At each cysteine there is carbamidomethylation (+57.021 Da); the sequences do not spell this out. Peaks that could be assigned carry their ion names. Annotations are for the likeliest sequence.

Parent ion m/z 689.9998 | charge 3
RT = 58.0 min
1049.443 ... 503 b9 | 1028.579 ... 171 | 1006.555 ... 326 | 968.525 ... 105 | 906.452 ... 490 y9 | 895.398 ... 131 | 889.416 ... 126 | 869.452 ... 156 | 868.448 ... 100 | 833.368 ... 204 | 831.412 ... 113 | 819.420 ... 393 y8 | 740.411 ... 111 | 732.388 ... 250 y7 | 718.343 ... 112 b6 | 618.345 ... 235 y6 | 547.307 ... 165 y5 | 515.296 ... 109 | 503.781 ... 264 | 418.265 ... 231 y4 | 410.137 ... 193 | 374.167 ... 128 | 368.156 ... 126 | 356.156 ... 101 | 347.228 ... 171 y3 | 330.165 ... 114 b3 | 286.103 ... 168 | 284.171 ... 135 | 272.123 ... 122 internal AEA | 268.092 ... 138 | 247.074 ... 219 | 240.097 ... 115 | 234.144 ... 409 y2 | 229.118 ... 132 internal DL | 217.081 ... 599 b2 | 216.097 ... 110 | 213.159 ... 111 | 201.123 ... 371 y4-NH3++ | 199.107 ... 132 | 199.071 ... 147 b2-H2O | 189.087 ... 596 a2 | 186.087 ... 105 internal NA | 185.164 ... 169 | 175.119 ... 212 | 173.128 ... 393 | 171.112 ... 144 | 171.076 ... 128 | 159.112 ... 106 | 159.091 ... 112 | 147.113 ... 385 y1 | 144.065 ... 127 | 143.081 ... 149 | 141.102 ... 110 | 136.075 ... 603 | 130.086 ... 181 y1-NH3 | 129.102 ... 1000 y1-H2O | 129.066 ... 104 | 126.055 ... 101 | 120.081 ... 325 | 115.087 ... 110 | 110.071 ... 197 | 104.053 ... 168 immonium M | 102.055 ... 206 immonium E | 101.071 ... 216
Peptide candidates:
- SELKMETDDLSSNAEAISK (prob. 99%)
PTMs: none; Elemental formula: C84H142N22O36S; Calculated monoisotopic mass: 2066.9678 Da; Mass error: +4.7 ppm; Species: Homo sapiens; Neutral mass: 2066.978 Da; Residues the ladder does not order: S1-E2, K4-E6, T7-D9

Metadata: The sample was taken from Homo sapiens. Proteolysis: trypsin. The peptide ions were fragmented by HCD.